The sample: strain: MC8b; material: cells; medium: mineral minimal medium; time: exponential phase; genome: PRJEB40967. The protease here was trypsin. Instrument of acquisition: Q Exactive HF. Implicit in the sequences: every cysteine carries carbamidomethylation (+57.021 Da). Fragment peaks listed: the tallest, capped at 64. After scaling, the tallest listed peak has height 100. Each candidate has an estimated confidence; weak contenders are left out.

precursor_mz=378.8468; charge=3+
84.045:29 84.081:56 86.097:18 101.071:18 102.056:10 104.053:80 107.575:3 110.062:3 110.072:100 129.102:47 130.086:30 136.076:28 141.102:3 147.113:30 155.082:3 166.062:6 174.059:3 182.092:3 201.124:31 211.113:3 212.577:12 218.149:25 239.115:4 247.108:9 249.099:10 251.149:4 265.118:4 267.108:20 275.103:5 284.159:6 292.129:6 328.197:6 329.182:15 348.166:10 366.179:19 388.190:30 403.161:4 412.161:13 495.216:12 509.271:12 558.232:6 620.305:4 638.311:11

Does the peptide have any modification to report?
No reportable modification.

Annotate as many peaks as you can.
147.113 [y1 +K], 218.149 [y2 +A], 509.271 [y4 +YQ], 638.311 [y5 +E], 388.190 [y6²⁺ +H], 129.102 [y1-H2O], 130.086 [y1-NH3], 201.124 [y2-NH3], 328.197 [y3-H2O], 329.182 [y3-NH3], 620.305 [y5-H2O], 239.115 [internal-HE-CO], 249.099 [internal-HE-H2O], 251.149 [internal-IH], 267.108 [internal-HE], 292.129 [internal-YQ], 366.179 [internal-DIH], 495.216 [internal-DIHE], 558.232 [internal-HEYQ], 84.045 [imm(E-H2O)], 84.081 [imm(K-NH3)], 86.097 [imm(L/I)], 101.071 [imm(Q)], 102.056 [imm(E)], 104.053 [imm(M)], 110.072 [imm(H)], 136.076 [imm(Y)]

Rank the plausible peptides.
MDIHEYQAK
Confidence: firm, 99%